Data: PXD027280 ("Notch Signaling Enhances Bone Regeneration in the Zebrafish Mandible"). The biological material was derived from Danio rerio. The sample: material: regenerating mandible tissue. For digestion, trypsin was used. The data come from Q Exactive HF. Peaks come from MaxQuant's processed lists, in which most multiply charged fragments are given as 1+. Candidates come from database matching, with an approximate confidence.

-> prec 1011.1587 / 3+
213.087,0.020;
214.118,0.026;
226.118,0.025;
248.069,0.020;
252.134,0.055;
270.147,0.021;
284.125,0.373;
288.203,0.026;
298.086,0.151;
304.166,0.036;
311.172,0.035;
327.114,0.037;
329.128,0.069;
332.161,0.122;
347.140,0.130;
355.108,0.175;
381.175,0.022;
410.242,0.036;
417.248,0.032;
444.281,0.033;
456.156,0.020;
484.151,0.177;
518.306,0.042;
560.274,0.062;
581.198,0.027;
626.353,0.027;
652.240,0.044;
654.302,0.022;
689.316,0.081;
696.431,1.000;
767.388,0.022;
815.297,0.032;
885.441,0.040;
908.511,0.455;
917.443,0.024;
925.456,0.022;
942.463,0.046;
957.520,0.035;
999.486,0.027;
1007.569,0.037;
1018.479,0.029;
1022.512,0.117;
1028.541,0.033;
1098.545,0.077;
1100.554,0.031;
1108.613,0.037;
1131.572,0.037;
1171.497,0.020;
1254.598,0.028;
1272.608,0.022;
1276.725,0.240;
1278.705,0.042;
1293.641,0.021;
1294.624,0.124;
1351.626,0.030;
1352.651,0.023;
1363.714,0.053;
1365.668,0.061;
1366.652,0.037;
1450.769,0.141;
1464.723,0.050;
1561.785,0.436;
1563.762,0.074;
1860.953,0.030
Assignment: C(+39.99)GPGEPAYIDEPVNVSSPATVPDPPELLK
How sure: 0.35
Precursor neutral mass: 3030.454 Da
Fragment annotation: {"696.43": "y6", "908.51": "y8", "284.13": "internal PGE", "1276.73": "y12", "484.15": "b5", "355.11": "b4", "298.09": "b3", "1450.77": "y14", "332.16": "internal PAY", "689.32": "internal PAYIDE", "560.27": "internal PAYID", "252.13": "internal PAT-H2O", "652.24": "b7", "327.11": "a4", "1108.61": "y10", "1007.57": "y9", "410.24": "internal PVNV", "311.17": "internal PVN", "815.30": "b8", "1100.55": "y21-NH3++", "581.20": "b6", "214.12": "internal VN", "381.18": "internal PGEP", "270.15": "internal PAT", "213.09": "internal PD", "456.16": "a5"}